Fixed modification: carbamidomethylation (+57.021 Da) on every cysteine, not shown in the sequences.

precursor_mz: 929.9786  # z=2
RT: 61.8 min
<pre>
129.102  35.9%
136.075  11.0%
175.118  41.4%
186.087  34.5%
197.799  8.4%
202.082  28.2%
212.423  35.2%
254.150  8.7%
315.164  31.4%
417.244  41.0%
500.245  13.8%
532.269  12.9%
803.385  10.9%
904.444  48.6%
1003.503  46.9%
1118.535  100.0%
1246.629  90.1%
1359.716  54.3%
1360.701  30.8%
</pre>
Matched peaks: 175.118 -> y(1), 417.244 -> y(3), 532.269 -> y(4), 803.385 -> y(7), 904.444 -> y(8), 1003.503 -> y(9), 1118.535 -> y(10), 1246.629 -> y(11), 1359.716 -> y(12), 186.087 -> b(2), 500.245 -> b(5), 202.082 -> internal SN, 315.164 -> internal SNL
Potential peptides:
1. GQSNLLKDVTAAEDLER (0.99)
Elemental formula: C77H131N23O30
Explained intensity: 81%
Bonds covered: 10 of 16
Protein match: Heat-inducible transcription repressor HrcA (hrcA, N0BC42)
Observed mass: 1857.943 Da
Residues the ladder does not order: G1-Q2, S3-L5, A11-E13, L15-E16

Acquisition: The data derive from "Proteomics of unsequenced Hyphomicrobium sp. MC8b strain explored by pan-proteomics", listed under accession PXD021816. Origin (species): Hyphomicrobium sp. MC8b. Experimental condition: strain: MC8b; material: cells; medium: mineral minimal medium; time: exponential phase; genome: PRJEB40967. Cleaved with trypsin. MS instrument: Q Exactive HF.